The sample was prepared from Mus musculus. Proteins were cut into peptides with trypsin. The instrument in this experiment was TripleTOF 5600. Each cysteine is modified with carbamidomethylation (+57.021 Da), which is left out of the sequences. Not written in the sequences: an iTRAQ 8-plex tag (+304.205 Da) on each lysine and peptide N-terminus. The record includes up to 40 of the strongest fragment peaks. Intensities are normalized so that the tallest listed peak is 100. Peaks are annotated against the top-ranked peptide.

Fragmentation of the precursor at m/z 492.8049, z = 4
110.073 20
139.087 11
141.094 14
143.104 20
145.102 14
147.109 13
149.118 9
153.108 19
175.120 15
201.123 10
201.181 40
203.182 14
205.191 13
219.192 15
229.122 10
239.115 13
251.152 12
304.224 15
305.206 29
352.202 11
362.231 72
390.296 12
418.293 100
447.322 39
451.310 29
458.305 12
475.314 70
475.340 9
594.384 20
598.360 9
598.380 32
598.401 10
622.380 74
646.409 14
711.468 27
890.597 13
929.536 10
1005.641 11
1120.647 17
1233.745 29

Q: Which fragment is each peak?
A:
* 175.120 = y1
* 458.305 = y4
* 890.597 = y5
* 1005.641 = y6
* 1120.647 = y7
* 1233.745 = y8
* 362.231 = b1
* 475.314 = b2
* 622.380 = b3
* 447.322 = a2
* 594.384 = a3

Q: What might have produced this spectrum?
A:
- GLFIIDDKGILR: 0.99

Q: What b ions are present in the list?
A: b1, b2 and b3.

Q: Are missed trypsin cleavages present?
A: The sequence shows 1: after K8.

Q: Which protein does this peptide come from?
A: Peroxiredoxin-1 (Prdx1, P35700), residues 129 to 140.

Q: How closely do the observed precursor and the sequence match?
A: Computed m/z 492.8080, giving -6.3 ppm error.